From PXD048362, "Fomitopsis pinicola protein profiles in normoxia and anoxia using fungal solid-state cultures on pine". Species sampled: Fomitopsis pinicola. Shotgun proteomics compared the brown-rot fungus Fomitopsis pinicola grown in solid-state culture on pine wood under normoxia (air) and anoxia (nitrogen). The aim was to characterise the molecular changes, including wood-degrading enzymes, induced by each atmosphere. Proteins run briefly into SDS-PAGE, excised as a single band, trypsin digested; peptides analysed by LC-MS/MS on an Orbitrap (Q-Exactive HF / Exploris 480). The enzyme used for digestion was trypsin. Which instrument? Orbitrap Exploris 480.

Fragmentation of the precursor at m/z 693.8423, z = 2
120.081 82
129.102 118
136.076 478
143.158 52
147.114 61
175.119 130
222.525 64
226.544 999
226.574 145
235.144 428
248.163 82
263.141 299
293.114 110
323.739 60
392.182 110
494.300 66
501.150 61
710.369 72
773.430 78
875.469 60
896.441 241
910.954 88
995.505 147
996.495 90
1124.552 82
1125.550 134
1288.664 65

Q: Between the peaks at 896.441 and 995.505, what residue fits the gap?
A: Subtraction gives 99.064, which matches the residue mass of valine (V) (99.068).

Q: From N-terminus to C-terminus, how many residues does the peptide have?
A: Peptide length = 12 residues.

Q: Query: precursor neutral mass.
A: That works out to 1385.670 Da: (m/z − 1.00728) × 2.

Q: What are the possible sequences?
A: VYEVADTDFVTK
Reliability: high, 99%

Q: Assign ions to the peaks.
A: 120.081 is F immonium, 129.102 is y1-H2O, 136.076 is Y immonium, 147.114 is y1, 235.144 is a2, 248.163 is y2, 263.141 is b2, 293.114 is int(YE), 392.182 is b3, 494.300 is y4, 710.369 is y6, 896.441 is y8, 995.505 is y9, 1124.552 is y10

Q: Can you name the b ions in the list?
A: b2 and b3.

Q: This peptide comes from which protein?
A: Sec1-like protein (FOMPIDRAFT_1142934, S8FXI3, Fomitopsis schrenkii), residues 237 to 248.

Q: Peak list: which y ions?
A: y1, y2, y4, y6, y8, y9 and y10.

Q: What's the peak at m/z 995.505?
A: The signal at m/z 995.505 is annotated y9: the last 9 residues (VADTDFVTK), charge 1+.